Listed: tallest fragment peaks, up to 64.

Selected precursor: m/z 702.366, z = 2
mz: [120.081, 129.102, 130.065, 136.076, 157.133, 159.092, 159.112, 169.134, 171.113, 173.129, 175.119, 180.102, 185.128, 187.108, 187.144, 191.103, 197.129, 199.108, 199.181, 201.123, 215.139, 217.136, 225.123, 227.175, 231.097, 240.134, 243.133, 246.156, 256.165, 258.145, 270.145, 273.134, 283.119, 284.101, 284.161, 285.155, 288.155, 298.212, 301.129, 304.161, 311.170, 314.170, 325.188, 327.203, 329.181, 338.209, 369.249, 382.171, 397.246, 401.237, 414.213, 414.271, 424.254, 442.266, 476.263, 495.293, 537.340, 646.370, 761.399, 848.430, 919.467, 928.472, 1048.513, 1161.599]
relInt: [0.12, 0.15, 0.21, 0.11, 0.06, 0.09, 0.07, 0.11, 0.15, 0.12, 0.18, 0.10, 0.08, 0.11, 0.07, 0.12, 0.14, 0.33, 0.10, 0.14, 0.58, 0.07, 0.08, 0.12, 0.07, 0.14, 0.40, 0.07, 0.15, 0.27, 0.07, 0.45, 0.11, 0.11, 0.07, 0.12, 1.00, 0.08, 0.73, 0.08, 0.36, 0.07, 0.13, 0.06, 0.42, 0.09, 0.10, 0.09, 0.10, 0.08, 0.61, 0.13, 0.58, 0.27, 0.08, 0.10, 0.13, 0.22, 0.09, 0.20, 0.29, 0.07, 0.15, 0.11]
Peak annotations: y1 +R at 175.119, y2 +A at 246.156, y4 +MV at 476.263, y6 +GI at 646.370, y7 +D at 761.399, y8 +S at 848.430, y9 +A at 919.467, y10 +E at 1048.513, y11 +L at 1161.599, b2 +EI at 243.133, b9 at 928.472, b2-H2O at 225.123, b3-H2O at 338.209, a2 at 215.139, int. LEA at 314.170
Potential peptides: {"EILEASDGIMVAR": "99%"}
Mods: none | Chemical formula: C59H102N16O21S | Calculated mass: 1402.7126 Da | Share of listed intensity explained: 23% | Cleavages seen: 9 of 12 | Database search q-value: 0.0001 | From protein: Pyruvate kinase PKM (Pkm, P52480) | Taxon: Mus musculus | Neutral mass: 1402.717 Da | Stretches of unproven order: E1-I2, G8-I9, M10-V11

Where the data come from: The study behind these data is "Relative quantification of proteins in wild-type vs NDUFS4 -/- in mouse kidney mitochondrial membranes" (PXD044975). The sample is from Mus musculus. Recorded for this sample: material: kidney mitochondrial membranes; genotype: Ndufs4 knockout (-/-); health: Leigh syndrome model; time: age 4-5 weeks. enzyme=trypsin. Spectra were recorded on Q Exactive HF using HCD fragmentation.